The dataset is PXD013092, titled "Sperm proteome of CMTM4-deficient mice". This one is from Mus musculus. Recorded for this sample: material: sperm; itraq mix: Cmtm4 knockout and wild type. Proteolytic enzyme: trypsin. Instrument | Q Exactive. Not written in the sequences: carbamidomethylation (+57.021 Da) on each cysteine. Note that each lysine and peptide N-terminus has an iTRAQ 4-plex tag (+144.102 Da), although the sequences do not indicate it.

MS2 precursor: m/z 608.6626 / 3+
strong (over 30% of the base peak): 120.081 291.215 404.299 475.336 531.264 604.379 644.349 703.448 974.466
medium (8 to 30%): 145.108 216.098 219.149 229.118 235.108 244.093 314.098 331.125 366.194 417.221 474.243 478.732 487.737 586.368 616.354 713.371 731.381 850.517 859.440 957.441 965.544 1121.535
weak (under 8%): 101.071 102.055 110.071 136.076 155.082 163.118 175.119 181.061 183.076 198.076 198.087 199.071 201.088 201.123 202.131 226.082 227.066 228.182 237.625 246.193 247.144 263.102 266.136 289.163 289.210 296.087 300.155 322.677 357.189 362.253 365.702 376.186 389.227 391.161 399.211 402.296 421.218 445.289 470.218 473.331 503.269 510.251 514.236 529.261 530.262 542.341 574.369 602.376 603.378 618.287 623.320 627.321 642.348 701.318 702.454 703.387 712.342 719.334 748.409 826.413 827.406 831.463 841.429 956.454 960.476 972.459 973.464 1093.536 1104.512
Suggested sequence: GSQGGLSQDFVEALK
Match confidence: 99%
Mods: only the fixed ones
Molecular formula: C74[13C]6H130N20[15N]2O26
Monoisotopic mass: 1822.9669 Da
Error: -0.5 ppm
Explained intensity: 83%
Cleavages seen: 14 of 14
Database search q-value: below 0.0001
Protein: Probable D-lactate dehydrogenase, mitochondrial (Ldhd, Q7TNG8)
Organism: Mus musculus
Order taken from the database: none
Annotated peaks: 291.215 [y1], 404.299 [y2], 475.336 [y3], 604.379 [y4], 703.448 [y5], 850.517 [y6], 965.544 [y7], 202.131 [b1], 289.163 [b2], 417.221 [b3], 474.243 [b4], 531.264 [b5], 644.349 [b6], 731.381 [b7], 859.440 [b8], 974.466 [b9], 1121.535 [b10], 586.368 [y4-H2O], 399.211 [b3-H2O], 514.236 [b5-NH3], 627.321 [b6-NH3], 713.371 [b7-H2O], 841.429 [b8-H2O], 956.454 [b9-H2O], 957.441 [b9-NH3], 1104.512 [b10-NH3], 389.227 [a3], 503.269 [a5], 616.354 [a6], 703.387 [a7], 1093.536 [a10], 183.076 [internal EA-H2O], 198.087 [internal SQ-H2O], 201.088 [internal EA], 201.123 [internal LS], 216.098 [internal SQ], 219.149 [internal FV-CO], 229.118 [internal VE], 235.108 [internal DF-CO], 244.093 [internal QD], 247.144 [internal FV], 263.102 [internal DF], 300.155 [internal VEA], 331.125 [internal SQD], 376.186 [internal FVE], 391.161 [internal QDF], 101.071 [imm. Q], 102.055 [imm. E], 120.081 [imm. F], 145.108 [whole tag]